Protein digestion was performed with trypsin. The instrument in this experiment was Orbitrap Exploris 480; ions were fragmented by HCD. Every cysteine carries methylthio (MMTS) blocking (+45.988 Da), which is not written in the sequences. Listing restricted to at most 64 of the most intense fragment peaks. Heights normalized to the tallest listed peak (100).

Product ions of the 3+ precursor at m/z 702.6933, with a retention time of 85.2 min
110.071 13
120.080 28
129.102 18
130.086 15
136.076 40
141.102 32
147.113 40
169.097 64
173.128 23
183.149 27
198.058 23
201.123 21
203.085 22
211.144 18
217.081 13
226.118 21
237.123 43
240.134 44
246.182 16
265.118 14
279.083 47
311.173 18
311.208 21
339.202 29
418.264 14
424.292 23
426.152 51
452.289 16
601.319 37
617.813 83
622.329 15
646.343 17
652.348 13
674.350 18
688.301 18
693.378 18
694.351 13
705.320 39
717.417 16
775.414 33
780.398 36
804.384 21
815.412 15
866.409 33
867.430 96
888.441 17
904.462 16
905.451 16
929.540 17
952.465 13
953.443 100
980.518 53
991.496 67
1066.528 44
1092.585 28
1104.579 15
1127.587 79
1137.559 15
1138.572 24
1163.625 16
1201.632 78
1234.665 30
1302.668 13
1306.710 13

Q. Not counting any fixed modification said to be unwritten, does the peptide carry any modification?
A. No modification to report.

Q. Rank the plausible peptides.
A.
1. VTEFNNVTPLSEEEVASIK	99%

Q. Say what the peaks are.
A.
* 120.080 = imm. F
* 129.102 = y_1-H2O
* 130.086 = y_1-NH3
* 147.113 = y_1
* 173.128 = a_2
* 201.123 = b_2
* 418.264 = y_4
* 601.319 = y_11++
* 705.320 = b_6
* 775.414 = y_7
* 804.384 = b_7
* 904.462 = y_8
* 991.496 = y_9
* 1104.579 = y_10
* 1201.632 = y_11
* 1302.668 = y_12
Another precursor seems to contribute: M(ox)MFLSSATAFQR (2+, m/z 703.33): b_2 279.083, b_3 426.152, y_5 622.329, y_7 780.398, y_8 867.430, y_9 980.518, y_10 1127.587